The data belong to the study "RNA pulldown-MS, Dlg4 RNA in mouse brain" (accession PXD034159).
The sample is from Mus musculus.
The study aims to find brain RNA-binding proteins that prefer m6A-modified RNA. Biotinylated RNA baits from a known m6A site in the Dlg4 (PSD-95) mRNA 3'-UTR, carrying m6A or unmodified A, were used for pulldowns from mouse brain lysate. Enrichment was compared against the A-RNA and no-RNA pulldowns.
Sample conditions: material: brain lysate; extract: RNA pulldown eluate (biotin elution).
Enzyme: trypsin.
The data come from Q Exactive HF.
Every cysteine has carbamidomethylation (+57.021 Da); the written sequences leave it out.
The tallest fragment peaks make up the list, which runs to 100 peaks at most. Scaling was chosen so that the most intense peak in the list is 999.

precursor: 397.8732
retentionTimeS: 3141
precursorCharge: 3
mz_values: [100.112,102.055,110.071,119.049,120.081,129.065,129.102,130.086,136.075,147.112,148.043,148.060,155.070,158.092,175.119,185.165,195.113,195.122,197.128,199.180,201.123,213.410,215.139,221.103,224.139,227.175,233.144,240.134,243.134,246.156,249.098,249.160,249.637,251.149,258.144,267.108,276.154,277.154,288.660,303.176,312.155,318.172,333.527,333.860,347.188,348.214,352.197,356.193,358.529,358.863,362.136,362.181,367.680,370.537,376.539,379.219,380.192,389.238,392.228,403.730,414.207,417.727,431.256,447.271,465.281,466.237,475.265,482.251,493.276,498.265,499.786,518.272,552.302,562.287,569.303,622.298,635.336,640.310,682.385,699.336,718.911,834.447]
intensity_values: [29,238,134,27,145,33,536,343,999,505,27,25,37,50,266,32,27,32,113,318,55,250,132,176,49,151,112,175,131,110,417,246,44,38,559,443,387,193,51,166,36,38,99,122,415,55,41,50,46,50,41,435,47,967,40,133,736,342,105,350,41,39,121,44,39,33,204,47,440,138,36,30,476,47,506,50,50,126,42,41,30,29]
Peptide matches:
1. EHLLM(ox)YLEK (0.99)
Elemental formula: C54H86N12O16S | Error: -2.3 ppm | Backbone bonds with an ion: 7 of 8 | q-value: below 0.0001 | Protein's organism: Mus musculus | Observed mass: 1190.598 Da | Stretches of unproven order: E1-H2
Identified fragments: a(1) 102.055; H immonium 110.071; y(1)-H2O 129.102; y(1)-NH3 130.086; Y immonium 136.075; y(1) 147.112; y(3)(2+) 195.122; internal LL-CO 199.180; internal LE-CO 215.139; internal LL 227.175; internal LE 243.134; b(2)-H2O 249.098; internal YL-CO 249.160; internal HL 251.149; y(2)-H2O 258.144; b(2) 267.108; y(2) 276.154; internal YL 277.154; a(3) 352.197; b(3)-H2O 362.181; precursor-CH4SO(3+) 376.539; b(3) 380.192; y(3) 389.238; a(4) 465.281; b(4)-H2O 475.265; b(4) 493.276; y(4) 552.302; b(5)-H2O 622.298; y(5)-CH4SO 635.336; b(5) 640.310; y(5) 699.336